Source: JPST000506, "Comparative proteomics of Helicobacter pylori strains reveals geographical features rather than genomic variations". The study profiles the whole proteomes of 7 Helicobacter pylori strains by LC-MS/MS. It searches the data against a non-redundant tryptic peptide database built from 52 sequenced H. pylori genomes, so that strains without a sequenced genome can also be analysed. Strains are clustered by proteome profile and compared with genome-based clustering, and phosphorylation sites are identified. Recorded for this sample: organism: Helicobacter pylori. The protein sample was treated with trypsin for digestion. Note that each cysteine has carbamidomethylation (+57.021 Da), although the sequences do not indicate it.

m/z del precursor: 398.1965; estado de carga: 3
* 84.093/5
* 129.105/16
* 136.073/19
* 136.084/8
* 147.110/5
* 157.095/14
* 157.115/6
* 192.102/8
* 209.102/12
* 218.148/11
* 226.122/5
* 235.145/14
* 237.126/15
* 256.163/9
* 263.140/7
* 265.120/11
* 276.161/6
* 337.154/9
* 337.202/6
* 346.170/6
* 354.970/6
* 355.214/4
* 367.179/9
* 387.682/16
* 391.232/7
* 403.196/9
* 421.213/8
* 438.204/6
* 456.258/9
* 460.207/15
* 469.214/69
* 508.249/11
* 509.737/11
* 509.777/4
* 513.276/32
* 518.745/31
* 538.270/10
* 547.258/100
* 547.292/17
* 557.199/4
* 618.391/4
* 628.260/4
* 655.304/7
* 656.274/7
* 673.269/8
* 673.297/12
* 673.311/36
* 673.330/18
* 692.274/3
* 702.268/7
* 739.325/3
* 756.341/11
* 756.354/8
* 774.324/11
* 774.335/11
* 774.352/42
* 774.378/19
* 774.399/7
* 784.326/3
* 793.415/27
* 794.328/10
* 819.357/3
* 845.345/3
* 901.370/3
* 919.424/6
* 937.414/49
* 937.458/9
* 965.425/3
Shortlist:
1. VGVYTCGTHAK (99%)
Mods: only the fixed ones; Chemical formula: C51H81N15O16S; Precursor error: -2.5 ppm; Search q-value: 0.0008; Neutral mass: 1191.568 Da; Order taken from the database: none
Fragment matches:
136.073 imm(Y)
147.110 y1
157.095 b2
209.102 int HA
218.148 y2
256.163 b3
263.140 int VY
337.154 y6^2+
355.214 y3
387.682 y7^2+
456.258 y4
460.207 y8-18^2+
469.214 y8^2+
509.737 y9-18^2+
513.276 y5
518.745 y9^2+
547.258 y10^2+
655.304 y6-18
656.274 y6-17
673.311 y6
756.341 y7-18
774.352 y7
919.424 y8-18
937.414 y8